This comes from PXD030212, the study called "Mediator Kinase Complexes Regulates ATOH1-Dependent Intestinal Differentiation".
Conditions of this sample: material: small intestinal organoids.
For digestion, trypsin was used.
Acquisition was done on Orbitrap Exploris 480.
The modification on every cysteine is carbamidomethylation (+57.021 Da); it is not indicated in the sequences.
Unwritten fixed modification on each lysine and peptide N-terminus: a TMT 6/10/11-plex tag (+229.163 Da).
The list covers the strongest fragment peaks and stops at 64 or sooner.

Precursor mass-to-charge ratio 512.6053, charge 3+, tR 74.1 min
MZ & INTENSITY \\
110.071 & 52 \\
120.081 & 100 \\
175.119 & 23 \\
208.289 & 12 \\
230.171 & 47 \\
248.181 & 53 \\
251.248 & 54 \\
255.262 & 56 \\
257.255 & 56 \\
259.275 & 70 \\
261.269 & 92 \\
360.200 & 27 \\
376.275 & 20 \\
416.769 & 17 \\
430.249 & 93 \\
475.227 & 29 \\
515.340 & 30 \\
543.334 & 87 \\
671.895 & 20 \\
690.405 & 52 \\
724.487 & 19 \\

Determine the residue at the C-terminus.
R, that is, arginine.

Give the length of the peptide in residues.
Residues: 12.

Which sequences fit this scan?
AQ[+0.9840]IFANSVDNAR (0.98)

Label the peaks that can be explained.
mz,ion
175.119,y1
360.200,y3
475.227,y4
430.249,b2
543.334,b3
690.405,b4
515.340,a3
120.081,immonium F
230.171,whole tag

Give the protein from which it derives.
Keratin, type I cytoskeletal 18 (Krt18, P05784), residues 131 to 142.